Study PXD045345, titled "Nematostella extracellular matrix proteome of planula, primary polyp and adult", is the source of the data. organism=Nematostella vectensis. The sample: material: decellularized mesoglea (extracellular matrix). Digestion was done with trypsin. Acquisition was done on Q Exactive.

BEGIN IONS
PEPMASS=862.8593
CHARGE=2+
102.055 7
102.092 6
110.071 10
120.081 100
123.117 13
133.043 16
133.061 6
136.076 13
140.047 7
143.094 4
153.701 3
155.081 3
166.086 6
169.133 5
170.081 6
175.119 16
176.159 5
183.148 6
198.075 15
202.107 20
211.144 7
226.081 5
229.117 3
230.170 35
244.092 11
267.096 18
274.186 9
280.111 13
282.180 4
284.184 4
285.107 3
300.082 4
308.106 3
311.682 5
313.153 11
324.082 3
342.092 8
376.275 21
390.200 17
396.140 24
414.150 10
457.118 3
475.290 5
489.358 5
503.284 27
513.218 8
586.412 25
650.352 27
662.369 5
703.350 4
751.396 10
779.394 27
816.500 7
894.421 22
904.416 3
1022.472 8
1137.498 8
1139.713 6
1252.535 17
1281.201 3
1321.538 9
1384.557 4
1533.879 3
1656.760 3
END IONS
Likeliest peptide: [TMT6plex]-C[Carbamidomethyl]LFEDQDDC[Carbamidomethyl]FF
Reliability: confident, 99%
Alternative assignments: none close
Mods: a TMT 6/10/11-plex tag on the N-terminus, carbamidomethylation on C1 and carbamidomethylation on C9; Elemental formula: C73[13C]4H106N15[15N]O25S2; Monoisotopic mass: 1723.7061 Da; Error: -1.2 ppm; Intensity explained: 47%; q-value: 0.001; Source protein: Integrin beta (NEMVEDRAFT_v1g80868, A7RGD5); Residues: 664-674
Fragment annotation: 102.055 [imm. E] | 120.081 [imm. F] | 133.043 [imm. C(cam)] | 166.086 [y1] | 230.170 [whole tag] | 313.153 [y2] | 390.200 [b1] | 475.290 [a2] | 503.284 [b2] | 650.352 [b3] | 751.396 [a4] | 779.394 [b4] | 894.421 [b5] | 1022.472 [b6] | 1137.498 [b7] | 1252.535 [b8]